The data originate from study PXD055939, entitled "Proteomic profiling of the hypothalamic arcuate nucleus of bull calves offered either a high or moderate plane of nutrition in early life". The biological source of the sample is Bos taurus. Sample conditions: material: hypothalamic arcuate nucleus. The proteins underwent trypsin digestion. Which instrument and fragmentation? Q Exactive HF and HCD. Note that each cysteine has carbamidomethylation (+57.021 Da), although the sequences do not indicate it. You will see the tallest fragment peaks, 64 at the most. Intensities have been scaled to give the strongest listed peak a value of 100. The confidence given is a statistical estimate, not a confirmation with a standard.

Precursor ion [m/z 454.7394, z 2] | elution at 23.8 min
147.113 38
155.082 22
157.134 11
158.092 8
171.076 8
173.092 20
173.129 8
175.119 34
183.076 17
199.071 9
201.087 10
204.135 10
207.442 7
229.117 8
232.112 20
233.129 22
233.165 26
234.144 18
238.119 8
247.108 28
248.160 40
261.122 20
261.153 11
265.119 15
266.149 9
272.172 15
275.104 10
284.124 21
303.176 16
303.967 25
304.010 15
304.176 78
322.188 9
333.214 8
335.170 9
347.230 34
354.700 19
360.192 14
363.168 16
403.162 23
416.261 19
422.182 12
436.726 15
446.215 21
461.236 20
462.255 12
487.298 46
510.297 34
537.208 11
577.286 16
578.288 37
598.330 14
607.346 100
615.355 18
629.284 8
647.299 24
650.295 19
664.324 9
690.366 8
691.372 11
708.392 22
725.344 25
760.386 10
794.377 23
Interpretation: EATPYVTK (0.99)
Modifications: none
Chemical formula: C41H65N9O14
Monoisotopic mass: 907.4651 Da
Mass error: -0.9 ppm
Explained intensity: 38%
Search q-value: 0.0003
Protein match: Syntrophin beta 1 (SNTB1, F1MDV3)
Order taken from the database: E1-A2
Assignments: y1 = 147.113; a2 = 173.092; b2-H2O = 183.076; b2 = 201.087; y2 = 248.160; b3-H2O = 284.124; y5++ = 304.176; y3 = 347.230; y6++ = 354.700; internal-PYV = 360.192; internal-TPYV = 461.236; y4 = 510.297; y5 = 607.346; y6-NH3 = 691.372; y6 = 708.392